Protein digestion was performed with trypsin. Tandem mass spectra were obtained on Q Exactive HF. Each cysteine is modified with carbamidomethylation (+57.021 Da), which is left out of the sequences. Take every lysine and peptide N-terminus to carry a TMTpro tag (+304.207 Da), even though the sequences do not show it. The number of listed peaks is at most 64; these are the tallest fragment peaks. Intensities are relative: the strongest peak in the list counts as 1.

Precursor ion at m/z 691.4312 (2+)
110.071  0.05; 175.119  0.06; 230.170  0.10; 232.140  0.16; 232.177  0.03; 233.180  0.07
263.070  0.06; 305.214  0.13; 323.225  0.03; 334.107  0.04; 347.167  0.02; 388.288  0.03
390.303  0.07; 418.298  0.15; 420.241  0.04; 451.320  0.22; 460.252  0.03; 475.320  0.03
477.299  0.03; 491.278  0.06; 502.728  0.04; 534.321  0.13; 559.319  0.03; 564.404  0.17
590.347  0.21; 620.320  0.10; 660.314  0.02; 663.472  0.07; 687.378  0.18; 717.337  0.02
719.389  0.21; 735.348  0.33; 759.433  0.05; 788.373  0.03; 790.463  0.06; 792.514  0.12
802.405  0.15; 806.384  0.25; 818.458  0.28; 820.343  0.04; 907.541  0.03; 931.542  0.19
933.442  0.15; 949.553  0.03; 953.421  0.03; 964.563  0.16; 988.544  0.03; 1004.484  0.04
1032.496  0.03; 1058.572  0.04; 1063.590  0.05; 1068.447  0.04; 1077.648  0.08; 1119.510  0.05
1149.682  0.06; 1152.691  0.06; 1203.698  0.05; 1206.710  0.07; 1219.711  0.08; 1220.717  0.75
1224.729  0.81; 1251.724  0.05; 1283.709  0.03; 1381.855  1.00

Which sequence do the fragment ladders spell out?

The neutral mass of the precursor (m/z 691.4312, 2+) is 1380.848 Da.

y fragments, read from the C-terminus, starting with one water and one proton (19.018):
y1 451.320: +432.302 = K(+304.21)
y2 564.404: +113.084 = L/I
y3 663.472: +99.068 = V
y4 792.514: +129.042 = E
y5 907.541: +115.027 = D
y6 964.563: +57.022 = G
Last y ion to whole peptide (MH+): 417.29 = L/I with the terminal +304.21

b series (read from the N-terminus; start 1.007, a proton):
b1 418.298: +417.291 = L/I with the terminal +304.21
b2 475.320: +57.022 = G
b3 590.347: +115.027 = D
b4 719.389: +129.042 = E
b5 818.458: +99.069 = V
b6 931.542: +113.084 = L/I
Final b -> MH+ less water: 432.30 = K(+304.21)

Peptide matched to the spectrum: LGDEVLK, computed mass 1380.847 Da. These steps cannot tell L from I.

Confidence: firm
Fragment assignments: 451.320 is y1, 564.404 is y2, 663.472 is y3, 792.514 is y4, 907.541 is y5, 964.563 is y6, 418.298 is b1, 475.320 is b2, 590.347 is b3, 719.389 is b4, 818.458 is b5, 931.542 is b6, 390.303 is a1, 790.463 is a5, 1381.855 is prec, 305.214 is intact tag